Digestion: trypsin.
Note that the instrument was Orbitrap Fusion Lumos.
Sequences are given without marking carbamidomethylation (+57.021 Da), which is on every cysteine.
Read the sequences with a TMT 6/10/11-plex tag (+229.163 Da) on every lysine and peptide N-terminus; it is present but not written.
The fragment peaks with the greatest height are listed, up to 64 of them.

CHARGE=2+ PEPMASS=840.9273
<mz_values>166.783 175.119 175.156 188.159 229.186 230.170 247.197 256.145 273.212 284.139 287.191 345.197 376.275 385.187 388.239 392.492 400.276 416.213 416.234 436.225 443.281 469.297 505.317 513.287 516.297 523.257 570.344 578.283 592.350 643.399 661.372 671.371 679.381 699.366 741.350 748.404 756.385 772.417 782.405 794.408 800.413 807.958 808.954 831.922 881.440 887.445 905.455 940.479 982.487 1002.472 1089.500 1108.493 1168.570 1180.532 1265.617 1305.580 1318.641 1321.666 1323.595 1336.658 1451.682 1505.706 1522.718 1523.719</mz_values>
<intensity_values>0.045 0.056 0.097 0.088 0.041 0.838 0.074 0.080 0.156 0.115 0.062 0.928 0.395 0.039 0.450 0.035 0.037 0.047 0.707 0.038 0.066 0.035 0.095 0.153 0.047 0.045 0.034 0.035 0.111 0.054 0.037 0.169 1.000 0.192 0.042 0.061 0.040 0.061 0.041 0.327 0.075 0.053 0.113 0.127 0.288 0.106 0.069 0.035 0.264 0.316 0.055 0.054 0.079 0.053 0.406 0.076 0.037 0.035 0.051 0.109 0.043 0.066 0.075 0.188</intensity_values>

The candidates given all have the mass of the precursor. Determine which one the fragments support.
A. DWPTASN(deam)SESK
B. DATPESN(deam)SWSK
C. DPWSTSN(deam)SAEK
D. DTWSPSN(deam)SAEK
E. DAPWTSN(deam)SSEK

It is E, DAPWTSN(deam)SSEK. Totals of matched b and y ions: 12 for A, 6 for B, 5 for C, 5 for D and 19 for E.

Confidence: firm
Annotation: 376.275 y1 | 505.317 y2 | 592.350 y3 | 679.381 y4 | 794.408 y5 | 881.440 y6 | 982.487 y7 | 1168.570 y8 | 1265.617 y9 | 1336.658 y10 | 345.197 b1 | 416.234 b2 | 513.287 b3 | 699.366 b4 | 800.413 b5 | 887.445 b6 | 1002.472 b7 | 1089.500 b8 | 1305.580 b10 | 661.372 y4-H2O | 1318.641 y10-H2O | 782.405 b5-H2O | 388.239 a2 | 671.371 a4 | 772.417 a5 | 831.922 p-H2O^2 | 256.145 int. PW-CO | 284.139 int. PW | 385.187 int. PWT | 230.170 tag ion